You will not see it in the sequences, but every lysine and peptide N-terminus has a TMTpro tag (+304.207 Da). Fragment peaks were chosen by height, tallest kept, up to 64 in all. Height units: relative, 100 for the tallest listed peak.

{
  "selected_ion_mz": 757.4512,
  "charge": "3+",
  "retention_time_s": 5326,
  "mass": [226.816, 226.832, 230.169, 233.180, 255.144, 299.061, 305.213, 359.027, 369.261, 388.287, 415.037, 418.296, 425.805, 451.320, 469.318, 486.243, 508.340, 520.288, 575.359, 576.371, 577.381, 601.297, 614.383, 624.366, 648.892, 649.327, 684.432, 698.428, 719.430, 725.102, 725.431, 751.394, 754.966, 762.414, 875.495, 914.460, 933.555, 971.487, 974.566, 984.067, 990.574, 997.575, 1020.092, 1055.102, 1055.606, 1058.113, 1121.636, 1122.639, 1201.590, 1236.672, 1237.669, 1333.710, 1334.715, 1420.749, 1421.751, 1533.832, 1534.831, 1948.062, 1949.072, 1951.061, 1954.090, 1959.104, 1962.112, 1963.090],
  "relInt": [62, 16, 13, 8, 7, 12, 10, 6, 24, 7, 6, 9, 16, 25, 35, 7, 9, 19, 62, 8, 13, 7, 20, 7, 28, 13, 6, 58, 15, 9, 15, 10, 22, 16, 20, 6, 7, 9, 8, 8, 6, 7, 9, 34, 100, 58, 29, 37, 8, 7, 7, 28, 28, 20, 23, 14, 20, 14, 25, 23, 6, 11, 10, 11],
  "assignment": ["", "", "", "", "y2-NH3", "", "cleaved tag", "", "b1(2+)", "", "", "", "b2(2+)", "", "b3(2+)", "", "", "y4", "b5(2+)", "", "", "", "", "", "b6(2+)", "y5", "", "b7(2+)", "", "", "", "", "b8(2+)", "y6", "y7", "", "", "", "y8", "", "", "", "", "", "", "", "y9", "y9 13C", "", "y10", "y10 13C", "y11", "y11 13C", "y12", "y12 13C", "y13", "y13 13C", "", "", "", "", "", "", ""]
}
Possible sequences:
1. KISPDFVLLEFTRP: 99%
Molecular formula: C95[13C]14H174N20[15N]4O27
Calculated mass: 2269.3331 Da
Share of listed intensity explained: 46%
Bond coverage: 10 of 13
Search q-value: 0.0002
Neutral mass: 2269.332 Da

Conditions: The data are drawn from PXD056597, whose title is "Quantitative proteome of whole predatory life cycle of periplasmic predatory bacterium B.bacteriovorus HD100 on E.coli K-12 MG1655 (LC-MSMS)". The specimen is from Bdellovibrio bacteriovorus HD100. Sample conditions: strain: HD100 and K-12 MG1655; material: cell pellet; genotype: wild type; medium: Ca/HEPES buffer. Proteins were cut into peptides with trypsin. Instrument of acquisition: Orbitrap Fusion Lumos.